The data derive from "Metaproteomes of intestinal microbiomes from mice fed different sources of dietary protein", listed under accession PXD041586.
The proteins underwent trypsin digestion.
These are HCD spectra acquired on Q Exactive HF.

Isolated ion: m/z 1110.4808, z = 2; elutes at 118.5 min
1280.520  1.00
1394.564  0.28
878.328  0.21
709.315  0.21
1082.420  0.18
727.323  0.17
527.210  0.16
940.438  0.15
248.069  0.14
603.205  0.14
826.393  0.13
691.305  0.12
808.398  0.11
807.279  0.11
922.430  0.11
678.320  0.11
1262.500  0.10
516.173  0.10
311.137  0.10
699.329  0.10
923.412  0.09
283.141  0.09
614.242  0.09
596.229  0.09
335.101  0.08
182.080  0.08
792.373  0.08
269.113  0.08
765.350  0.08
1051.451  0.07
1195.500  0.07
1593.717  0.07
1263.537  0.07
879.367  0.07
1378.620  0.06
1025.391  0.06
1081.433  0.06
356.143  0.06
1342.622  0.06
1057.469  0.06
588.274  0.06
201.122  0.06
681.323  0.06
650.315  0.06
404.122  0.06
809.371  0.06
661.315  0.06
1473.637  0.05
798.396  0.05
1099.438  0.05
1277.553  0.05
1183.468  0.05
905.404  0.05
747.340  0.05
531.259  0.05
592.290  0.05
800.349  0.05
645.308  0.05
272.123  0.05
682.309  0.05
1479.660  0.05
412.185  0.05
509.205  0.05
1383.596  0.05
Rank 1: FYTDSIVNPTGFAGFSC[Carbamidomethyl]SSY
Probability: 0.99
Calculated monoisotopic mass: 2218.9517 Da | Mass error: -2.1 ppm | Share of listed intensity explained: 67% | Backbone bonds with an ion: 16 of 19 | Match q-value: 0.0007 | Precursor neutral mass: 2218.947 Da | Termini: one end was not made by the enzyme
Fragment annotation: y1 (182.080); y2 (269.113); y3 (356.143); y4 (516.173); y5 (603.205); y8 (878.328); y9 (1025.391); y10 (1082.420); y11 (1183.468); y12 (1280.520); y13 (1394.564); b2 (311.137); b3 (412.185); b4 (527.210); b5 (614.242); b6 (727.323); b7 (826.393); b8 (940.438); b12 (1342.622); y12-H2O (1262.500); b4-H2O (509.205); b5-H2O (596.229); b6-H2O (709.315); b8-H2O (922.430); b8-NH3 (923.412); a2 (283.141); a6 (699.329); a7 (798.396); SI internal (201.122); SC[Carbamidomethyl] internal (248.069); SC[Carbamidomethyl]S internal (335.101)